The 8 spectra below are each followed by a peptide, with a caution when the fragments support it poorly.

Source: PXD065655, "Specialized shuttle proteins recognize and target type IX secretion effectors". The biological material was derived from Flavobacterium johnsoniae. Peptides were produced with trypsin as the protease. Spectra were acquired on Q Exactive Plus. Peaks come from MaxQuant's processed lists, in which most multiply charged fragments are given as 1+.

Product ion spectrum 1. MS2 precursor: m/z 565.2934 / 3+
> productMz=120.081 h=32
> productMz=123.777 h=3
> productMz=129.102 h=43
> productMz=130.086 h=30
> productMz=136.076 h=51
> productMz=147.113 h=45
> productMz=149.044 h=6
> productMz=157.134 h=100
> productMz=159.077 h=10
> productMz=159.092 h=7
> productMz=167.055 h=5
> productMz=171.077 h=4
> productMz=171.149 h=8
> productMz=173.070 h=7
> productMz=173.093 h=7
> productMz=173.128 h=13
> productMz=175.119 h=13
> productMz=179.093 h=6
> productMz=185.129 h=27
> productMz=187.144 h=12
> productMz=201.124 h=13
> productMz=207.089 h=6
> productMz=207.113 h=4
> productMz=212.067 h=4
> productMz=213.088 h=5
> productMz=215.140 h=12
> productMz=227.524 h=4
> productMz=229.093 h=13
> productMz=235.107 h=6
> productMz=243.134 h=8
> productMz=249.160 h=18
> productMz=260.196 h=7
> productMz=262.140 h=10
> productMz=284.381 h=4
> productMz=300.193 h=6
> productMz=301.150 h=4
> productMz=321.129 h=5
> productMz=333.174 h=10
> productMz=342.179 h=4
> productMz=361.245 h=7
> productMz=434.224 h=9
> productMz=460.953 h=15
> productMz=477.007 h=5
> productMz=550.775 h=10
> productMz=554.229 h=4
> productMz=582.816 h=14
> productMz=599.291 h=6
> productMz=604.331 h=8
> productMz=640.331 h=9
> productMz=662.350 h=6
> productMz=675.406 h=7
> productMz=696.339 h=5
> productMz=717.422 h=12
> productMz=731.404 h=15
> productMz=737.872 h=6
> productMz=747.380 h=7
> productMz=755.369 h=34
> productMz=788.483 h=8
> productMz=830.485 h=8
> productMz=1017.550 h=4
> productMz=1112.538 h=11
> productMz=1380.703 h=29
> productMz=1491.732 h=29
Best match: AIETDFD(+57.02)KINETLK - toss-up; else AIETDFDK(+57.02)INETLK - long shot
Peaks accounted for, assuming the first: 120.081: imm F, 129.102: y1-H2O, 130.086: y1-NH3, 147.113: y1, 157.134: a2, 185.129: b2, 187.144: TL-CO internal, 215.140: TL internal, 243.134: IE internal, 260.196: y2, 301.150: D(+57.02)K internal, 361.245: y3, 582.816: y9(2+), 604.331: y5, 640.331: y10(2+), 717.422: y6, 755.369: y12(2+), 1017.550: y8, 1380.703: y11, 1491.732: y12-H2O

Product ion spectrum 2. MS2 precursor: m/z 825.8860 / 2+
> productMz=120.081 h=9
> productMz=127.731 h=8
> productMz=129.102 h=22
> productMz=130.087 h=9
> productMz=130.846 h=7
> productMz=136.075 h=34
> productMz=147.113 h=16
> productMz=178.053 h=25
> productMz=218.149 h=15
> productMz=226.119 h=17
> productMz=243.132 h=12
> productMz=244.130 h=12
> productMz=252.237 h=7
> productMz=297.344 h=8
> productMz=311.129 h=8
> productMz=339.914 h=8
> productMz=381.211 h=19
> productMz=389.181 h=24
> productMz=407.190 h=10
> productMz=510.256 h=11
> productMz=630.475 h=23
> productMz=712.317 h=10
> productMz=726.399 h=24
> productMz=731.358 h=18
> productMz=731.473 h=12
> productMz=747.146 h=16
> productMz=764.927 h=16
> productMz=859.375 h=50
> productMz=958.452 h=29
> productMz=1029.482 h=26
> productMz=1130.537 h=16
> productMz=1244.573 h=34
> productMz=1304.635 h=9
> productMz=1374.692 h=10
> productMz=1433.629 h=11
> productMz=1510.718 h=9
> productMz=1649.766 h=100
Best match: (+27.99)-SKYNTAVFSDEYAK - likely; else SK(+27.99)YNTAVFSDEYAK - long shot; else S(+27.99)KYNTAVFSDEYAK - long shot
Peaks accounted for, assuming the first: 120.081: imm F, 129.102: y1-H2O, 130.087: y1-NH3, 136.075: imm Y, 147.113: y1, 218.149: y2, 226.119: b2-H2O, 244.130: b2, 381.211: y3, 389.181: b3-H2O, 407.190: b3, 510.256: y4, 712.317: y6, 859.375: y7, 958.452: y8, 1029.482: y9, 1130.537: y10, 1244.573: y11, 1433.629: b12

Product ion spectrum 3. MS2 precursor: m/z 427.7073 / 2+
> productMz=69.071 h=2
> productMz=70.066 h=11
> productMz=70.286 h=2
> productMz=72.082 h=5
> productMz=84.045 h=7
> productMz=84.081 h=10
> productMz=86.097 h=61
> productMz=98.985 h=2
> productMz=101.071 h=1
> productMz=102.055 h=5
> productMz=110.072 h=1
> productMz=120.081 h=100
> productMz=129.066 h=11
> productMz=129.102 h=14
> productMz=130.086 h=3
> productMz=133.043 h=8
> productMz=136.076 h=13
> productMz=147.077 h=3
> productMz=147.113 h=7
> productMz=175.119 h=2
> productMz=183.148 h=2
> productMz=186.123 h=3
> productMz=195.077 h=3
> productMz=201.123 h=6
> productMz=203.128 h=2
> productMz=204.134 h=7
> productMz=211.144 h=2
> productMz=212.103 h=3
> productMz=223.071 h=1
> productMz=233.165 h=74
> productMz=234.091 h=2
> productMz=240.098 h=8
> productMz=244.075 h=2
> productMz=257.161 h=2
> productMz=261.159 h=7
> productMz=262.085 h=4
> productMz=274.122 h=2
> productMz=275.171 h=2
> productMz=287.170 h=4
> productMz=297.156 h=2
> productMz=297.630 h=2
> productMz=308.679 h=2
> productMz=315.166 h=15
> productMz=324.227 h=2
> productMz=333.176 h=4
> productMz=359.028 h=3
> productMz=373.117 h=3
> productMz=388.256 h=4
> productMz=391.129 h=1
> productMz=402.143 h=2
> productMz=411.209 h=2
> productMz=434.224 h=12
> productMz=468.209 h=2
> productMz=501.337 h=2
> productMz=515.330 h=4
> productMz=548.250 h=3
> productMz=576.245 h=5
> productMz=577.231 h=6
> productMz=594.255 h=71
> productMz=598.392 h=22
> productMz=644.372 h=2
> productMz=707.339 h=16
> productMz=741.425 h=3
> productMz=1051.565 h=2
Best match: FIC(+57.02)TT(+27.99)GK - likely; else FIC(+57.02)T(+27.99)TGK - long shot
Peaks accounted for, assuming the first: 84.081: imm K-NH3, 86.097: imm L/I, 120.081: imm F, 129.102: y1-H2O, 130.086: y1-NH3, 133.043: imm C(cam), 147.113: y1, 186.123: y2-H2O, 204.134: y2, 233.165: a2, 234.091: C(+57.02)T-CO internal, 244.075: C(+57.02)T-H2O internal, 261.159: b2, 262.085: C(+57.02)T internal, 274.122: IC(+57.02) internal, 297.630: y5(2+), 315.166: y3-H2O, 333.176: y3, 373.117: C(+57.02)TT(+27.99)-H2O internal, 391.129: C(+57.02)TT(+27.99) internal, 434.224: y4, 576.245: y5-H2O, 577.231: y5-NH3, 594.255: y5, 707.339: y6

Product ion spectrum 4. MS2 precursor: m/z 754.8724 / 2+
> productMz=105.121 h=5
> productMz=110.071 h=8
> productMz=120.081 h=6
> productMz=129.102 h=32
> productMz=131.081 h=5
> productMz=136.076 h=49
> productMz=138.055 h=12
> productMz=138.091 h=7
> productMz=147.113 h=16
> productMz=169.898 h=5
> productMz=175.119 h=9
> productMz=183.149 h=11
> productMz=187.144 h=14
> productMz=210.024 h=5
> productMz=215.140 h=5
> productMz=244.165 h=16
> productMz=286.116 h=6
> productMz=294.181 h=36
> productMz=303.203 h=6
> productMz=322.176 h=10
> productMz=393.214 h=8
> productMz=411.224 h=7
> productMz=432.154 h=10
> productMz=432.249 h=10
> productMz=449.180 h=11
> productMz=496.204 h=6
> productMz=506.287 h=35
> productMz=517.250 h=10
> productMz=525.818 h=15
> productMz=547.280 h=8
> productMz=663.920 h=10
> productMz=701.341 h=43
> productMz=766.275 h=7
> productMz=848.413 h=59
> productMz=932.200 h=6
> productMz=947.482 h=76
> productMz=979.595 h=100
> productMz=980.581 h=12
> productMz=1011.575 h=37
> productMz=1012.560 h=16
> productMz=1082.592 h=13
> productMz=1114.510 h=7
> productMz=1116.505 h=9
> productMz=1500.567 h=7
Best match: YGNNIVFGPDK(+27.99)EK - very likely
Calculated mass: 1507.7307 Da
Error: -0.3 ppm
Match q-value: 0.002
Peaks accounted for: 120.081: imm F, 129.102: y1-H2O, 136.076: imm Y, 147.113: y1, 286.116: GNN internal, 432.154: b4-NH3, 432.249: y3, 449.180: b4, 547.280: y4, 701.341: y6, 848.413: y7, 947.482: y8

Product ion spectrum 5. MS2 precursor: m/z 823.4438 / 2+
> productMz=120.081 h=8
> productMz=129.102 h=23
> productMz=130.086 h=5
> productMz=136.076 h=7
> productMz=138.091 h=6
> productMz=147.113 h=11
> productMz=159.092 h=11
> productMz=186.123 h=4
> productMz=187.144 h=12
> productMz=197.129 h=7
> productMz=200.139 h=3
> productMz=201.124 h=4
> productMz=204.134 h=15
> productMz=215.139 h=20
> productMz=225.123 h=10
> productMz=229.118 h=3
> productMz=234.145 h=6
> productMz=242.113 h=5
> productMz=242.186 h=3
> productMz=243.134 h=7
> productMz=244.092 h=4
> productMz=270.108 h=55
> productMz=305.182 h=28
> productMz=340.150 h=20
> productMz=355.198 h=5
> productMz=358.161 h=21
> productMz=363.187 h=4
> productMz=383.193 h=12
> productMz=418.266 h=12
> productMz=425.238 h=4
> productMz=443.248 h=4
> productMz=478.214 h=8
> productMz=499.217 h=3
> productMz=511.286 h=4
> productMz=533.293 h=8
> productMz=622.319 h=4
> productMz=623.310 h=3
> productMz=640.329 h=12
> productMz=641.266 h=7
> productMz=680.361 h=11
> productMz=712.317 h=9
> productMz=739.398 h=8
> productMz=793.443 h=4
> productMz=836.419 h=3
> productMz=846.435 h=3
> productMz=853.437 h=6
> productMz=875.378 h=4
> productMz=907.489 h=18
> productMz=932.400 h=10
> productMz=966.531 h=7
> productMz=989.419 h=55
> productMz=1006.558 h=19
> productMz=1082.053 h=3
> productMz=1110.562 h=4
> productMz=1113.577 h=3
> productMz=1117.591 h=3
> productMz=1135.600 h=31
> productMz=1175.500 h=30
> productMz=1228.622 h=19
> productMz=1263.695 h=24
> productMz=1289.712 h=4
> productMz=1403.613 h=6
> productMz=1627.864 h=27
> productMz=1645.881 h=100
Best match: (+26.02)-ENIKEVNIFDITGK - very likely
Calculated mass: 1644.8723 Da
Error: +0.5 ppm
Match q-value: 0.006
Peaks accounted for: 120.081: imm F, 129.102: y1-H2O, 130.086: y1-NH3, 147.113: y1, 186.123: y2-H2O, 187.144: IT-CO internal, 197.129: IT-H2O internal, 201.124: EV-CO internal, 204.134: y2, 215.139: IT internal, 229.118: EV internal, 242.113: a2, 242.186: IK internal, 270.108: b2, 305.182: y3, 355.198: a3, 383.193: b3, 418.266: y4, 511.286: b4, 533.293: y5, 622.319: b5-H2O, 640.329: b5, 680.361: y6, 739.398: b6, 793.443: y7, 836.419: b7-NH3, 853.437: b7, 907.489: y8, 966.531: b8, 1006.558: y9, 1117.591: y10-H2O, 1135.600: y10, 1228.622: b10, 1263.695: y11, 1645.881: parent

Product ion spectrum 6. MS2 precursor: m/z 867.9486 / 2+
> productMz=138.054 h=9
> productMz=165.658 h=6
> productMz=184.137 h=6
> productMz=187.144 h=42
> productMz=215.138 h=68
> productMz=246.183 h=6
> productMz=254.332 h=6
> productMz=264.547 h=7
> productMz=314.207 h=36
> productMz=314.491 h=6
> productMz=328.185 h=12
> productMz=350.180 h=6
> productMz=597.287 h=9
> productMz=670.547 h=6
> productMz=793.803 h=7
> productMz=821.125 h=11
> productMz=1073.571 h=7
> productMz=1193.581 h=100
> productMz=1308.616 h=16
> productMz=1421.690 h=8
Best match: TLVLDPTNAYASQS(+27.99)VK - long shot; else TLVLDPTNAYAS(+27.99)QSVK - long shot; else TLVLDPT(+27.99)NAYASQSVK - long shot
Peaks accounted for, assuming the first: 187.144: a2, 215.138: b2, 246.183: y2, 314.207: b3, 328.185: VLD internal, 597.287: y11(2+), 1193.581: y11, 1308.616: y12, 1421.690: y13

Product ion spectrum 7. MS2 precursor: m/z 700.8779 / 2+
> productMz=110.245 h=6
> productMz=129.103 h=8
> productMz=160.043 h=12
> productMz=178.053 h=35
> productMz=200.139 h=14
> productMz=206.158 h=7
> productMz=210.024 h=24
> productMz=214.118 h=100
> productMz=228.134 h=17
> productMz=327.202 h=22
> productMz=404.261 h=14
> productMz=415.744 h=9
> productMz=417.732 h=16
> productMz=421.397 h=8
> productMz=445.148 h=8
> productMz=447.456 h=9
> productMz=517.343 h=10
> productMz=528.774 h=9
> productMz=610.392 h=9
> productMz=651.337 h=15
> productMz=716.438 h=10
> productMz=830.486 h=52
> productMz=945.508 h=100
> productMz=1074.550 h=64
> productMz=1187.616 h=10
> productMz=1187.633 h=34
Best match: VNLEN(+0.98)NAQITRK - near certain
Calculated mass: 1399.7419 Da
Error: -0.5 ppm
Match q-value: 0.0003
Peaks accounted for: 129.103: y1-H2O, 200.139: NL-CO internal, 214.118: b2, 228.134: NL internal, 327.202: b3, 404.261: y3, 415.744: y7(2+), 517.343: y4, 528.774: y9-H2O(2+), 651.337: y11(2+), 716.438: y6, 830.486: y7, 945.508: y8, 1074.550: y9, 1187.633: y10

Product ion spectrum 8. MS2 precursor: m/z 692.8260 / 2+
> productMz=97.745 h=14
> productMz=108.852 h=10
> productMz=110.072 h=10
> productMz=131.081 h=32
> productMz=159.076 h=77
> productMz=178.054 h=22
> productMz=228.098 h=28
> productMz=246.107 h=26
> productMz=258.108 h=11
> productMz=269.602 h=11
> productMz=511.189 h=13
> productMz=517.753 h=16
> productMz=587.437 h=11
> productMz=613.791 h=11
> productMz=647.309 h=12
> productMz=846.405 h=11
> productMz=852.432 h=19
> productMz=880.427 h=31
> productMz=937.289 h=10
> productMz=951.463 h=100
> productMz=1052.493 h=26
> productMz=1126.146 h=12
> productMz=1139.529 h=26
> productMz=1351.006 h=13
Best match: SASSTAS(+27.99)TDTTLSK - long shot; else SASSTASTDTTLS(+27.99)K - long shot; else SASSTAST(+27.99)DTTLSK - long shot; else SASSTASTDT(+27.99)TLSK - long shot
Peaks accounted for, assuming the first: 131.081: a2, 159.076: b2, 228.098: b3-H2O, 246.107: b3, 517.753: y10-H2O(2+), 613.791: y12(2+), 880.427: y8, 951.463: y9, 1052.493: y10, 1139.529: y11